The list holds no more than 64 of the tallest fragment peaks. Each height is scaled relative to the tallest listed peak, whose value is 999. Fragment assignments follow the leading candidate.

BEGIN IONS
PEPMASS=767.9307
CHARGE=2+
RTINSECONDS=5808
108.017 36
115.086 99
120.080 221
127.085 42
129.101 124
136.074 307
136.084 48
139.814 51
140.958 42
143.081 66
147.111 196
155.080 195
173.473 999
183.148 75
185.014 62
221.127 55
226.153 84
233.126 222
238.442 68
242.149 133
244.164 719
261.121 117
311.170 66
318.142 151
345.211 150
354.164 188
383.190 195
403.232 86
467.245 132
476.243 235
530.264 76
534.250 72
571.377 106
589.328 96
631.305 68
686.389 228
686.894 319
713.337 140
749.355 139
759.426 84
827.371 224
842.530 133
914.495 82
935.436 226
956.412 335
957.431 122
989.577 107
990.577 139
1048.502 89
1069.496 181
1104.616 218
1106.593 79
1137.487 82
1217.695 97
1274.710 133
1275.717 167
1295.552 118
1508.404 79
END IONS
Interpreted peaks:
- y1 +K, 147.111
- y2 +P, 244.164
- y3 +T, 345.211
- y5 +LL, 571.377
- y8 +SAI, 842.530
- y10 +DF, 1104.616
- y11 +L, 1217.695
- y13²⁺ +PG, 686.389
- b2 +YP, 261.121
- b3 +G, 318.142
- y1-H2O, 129.101
- y2-H2O, 226.153
- a2, 233.126
- int PGLD, 383.190
- imm F, 120.080
- imm Y, 136.074
- y13²⁺+i, 686.894
Putative IDs: {"YPGLDFSAILLTPK": "secure"}
Mods: none
Elemental formula: C74H115N15O20
Calculated monoisotopic mass: 1533.8443 Da
Matched intensity: 39%
Precursor neutral mass: 1533.847 Da

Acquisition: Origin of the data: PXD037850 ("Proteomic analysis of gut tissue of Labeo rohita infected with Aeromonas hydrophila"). Organism(s): Labeo rohita. Enzyme: trypsin. Measured on Orbitrap Fusion (HCD).